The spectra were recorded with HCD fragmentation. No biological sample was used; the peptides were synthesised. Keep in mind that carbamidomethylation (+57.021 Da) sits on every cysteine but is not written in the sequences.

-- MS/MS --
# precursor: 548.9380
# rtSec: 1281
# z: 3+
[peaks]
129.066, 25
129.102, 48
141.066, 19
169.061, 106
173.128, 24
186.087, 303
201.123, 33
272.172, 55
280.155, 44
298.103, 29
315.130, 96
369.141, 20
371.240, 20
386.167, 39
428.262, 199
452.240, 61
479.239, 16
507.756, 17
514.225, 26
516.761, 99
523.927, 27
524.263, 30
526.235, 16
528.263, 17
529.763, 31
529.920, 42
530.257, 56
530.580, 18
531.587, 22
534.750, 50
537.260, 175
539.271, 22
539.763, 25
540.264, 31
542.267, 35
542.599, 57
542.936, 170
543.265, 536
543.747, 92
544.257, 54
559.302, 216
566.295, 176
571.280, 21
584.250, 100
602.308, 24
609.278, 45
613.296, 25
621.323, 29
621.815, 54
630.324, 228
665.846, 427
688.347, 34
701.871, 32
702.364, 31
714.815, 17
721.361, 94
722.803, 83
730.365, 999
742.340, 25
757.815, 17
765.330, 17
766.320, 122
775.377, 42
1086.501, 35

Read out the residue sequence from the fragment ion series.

The precursor is at m/z 548.9380, its charge is 3+, and its neutral mass is 1643.792 Da.

y series (read from the C-terminus; start 19.018, water plus a proton):
y2 272.172: +253.154 = a gap that may be P + R (this step gives no order)
y3 371.240: +99.068 = V
y4 428.262: +57.022 = G
y5 559.302: +131.040 = M
y6 688.347: +129.045 = E
y7 775.377: +87.030 = S
Remaining mass between the last y ion and MH+: 869.42 = a gap, left open

b series, reading in from the N-terminus, initial value a proton (1.007):
b2 186.087: +185.080 = a gap that may be A + N, or G + Q (this step gives no order)
b3 315.130: +129.043 = E
b4 386.167: +71.037 = A
b5 514.225: +128.058 = Q
b6 613.296: +99.071 = V
b7 742.340: +129.044 = E
b ion 1086.501: +344.161 = a gap, left open

Given the precursor mass, the b ion at 742.340 and the y ion at 775.377 break bonds that are 128.09 apart: K

These singly charged ions give only part of the sequence: <185.080>EAQVEKSEMGV<253.154>.

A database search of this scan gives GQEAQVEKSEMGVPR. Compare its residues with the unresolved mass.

- GQ: calculated 185.080, observed 185.080
- PR: calculated 253.154, observed 253.154
Calculated mass 1643.794 Da; observed 1643.792 Da.

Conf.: almost certain
Fragment ions: 169.061 [b2-NH3]; 186.087 [b2]; 272.172 [y2]; 280.155 [y5²⁺]; 298.103 [b3-NH3]; 315.130 [b3]; 369.141 [b4-NH3]; 371.240 [y3]; 386.167 [b4]; 428.262 [y4]; 452.240 [y8²⁺]; 479.239 [b9²⁺]; 507.756 [y9-H2O²⁺]; 514.225 [b5]; 516.761 [y9²⁺]; 534.750 [b10-H2O²⁺]; 542.936 [parent-H2O³⁺]; 543.265 [parent-NH3³⁺]; 559.302 [y5]; 566.295 [y10²⁺]; 609.278 [b11²⁺]; 613.296 [b6]; 621.323 [y11-H2O²⁺]; 621.815 [y11-NH3²⁺]; 630.324 [y11²⁺]; 665.846 [y12²⁺]; 688.347 [y6]; 721.361 [y13-H2O²⁺]; 730.365 [y13²⁺]; 742.340 [b7]; 775.377 [y7]; 1086.501 [b10]